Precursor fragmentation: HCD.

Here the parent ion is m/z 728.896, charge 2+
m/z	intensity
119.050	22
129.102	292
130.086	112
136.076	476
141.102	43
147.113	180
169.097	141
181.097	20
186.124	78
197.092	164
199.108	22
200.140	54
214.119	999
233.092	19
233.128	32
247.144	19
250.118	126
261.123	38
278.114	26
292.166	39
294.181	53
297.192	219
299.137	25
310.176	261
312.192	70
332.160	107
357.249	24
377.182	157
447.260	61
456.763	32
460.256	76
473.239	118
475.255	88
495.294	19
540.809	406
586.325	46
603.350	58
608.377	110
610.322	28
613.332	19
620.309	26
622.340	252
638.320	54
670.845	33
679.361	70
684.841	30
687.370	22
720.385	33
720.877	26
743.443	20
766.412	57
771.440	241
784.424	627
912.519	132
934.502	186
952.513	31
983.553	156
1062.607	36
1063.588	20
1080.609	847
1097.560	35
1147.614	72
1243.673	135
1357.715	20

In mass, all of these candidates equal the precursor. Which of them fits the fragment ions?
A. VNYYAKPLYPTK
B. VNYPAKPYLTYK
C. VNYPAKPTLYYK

Candidate C, VNYPAKPTLYYK. The counts of b and y ions that match are 10 for A, 16 for B and 18 for C.

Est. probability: 99%
Fragment assignments:
214.119,b2
1080.609,y9
784.424,y6
136.076,immonium Y
540.809,y9^2
129.102,y1-H2O
310.176,y2
622.340,y10^2
297.192,int. PAK
147.113,y1
197.092,b2-NH3
377.182,b3
983.553,y8
169.097,int. PA
1243.673,y10
912.519,y7
250.118,int. NY-CO
473.239,y3
130.086,y1-NH3
608.377,int. PAKPTL
332.160,int. YPA
475.255,int. PTLY
186.124,a2
460.256,int. YPAK
1147.614,b10
679.361,y11^2
312.192,int. PTL
766.412,y6-H2O
200.140,int. AK
638.320,int. PTLYY
294.181,int. PTL-H2O
586.325,y4
141.102,int. PA-CO
292.166,y2-H2O
261.123,int. YP
1062.607,y9-H2O
720.385,p-NH3^2
670.845,y11-NH3^2
456.763,y7^2
233.128,int. YP-CO
278.114,int. NY
687.370,y5
199.108,int. PT
181.097,int. PT-H2O
1357.715,y11
1063.588,y9-NH3
495.294,int. PAKPT
613.332,y10-H2O^2